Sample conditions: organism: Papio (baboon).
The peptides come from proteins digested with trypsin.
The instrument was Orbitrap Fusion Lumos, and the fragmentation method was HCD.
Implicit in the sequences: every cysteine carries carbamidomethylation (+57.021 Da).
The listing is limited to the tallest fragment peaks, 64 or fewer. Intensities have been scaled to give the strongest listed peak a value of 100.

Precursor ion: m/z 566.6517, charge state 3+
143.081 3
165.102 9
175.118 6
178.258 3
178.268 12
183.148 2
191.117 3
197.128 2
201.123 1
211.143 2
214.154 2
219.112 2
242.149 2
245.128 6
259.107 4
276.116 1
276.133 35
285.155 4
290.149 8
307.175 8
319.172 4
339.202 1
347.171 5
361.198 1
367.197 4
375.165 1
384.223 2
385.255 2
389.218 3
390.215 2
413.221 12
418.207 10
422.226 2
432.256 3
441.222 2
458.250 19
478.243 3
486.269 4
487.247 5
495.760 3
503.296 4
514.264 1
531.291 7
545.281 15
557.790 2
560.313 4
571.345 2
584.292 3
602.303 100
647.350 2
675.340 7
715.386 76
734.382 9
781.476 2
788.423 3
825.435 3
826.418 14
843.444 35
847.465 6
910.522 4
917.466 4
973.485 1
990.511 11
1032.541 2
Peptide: IKESLPIEIDQLSGR [0.90]
Monoisotopic mass: 1696.9359 Da; Precursor error: -1.6 ppm; Cleavages seen: 8 of 14; Protein: Oxidation resistance protein 1 (OXR1, A0A096NYI7); Measured neutral mass: 1696.933 Da
Ion assignments:
- 175.118: y1+
- 319.172: y3+
- 432.256: y4+
- 560.313: y5+
- 675.340: y6+
- 788.423: y7+
- 917.466: y8+
- 571.345: b5+
- 781.476: b7+
- 910.522: b8+
- 503.296: b9-H2O++
Likely interfering peptide: AAFQLGSPWR (2+), giving b2+ 143.081, b3+ 290.149, y2+ 361.198, b4+ 418.207, y3+ 458.250, b5+ 531.291, y4+ 545.281, y5+ 602.303, y6+ 715.386, y7+ 843.444, y8+ 990.511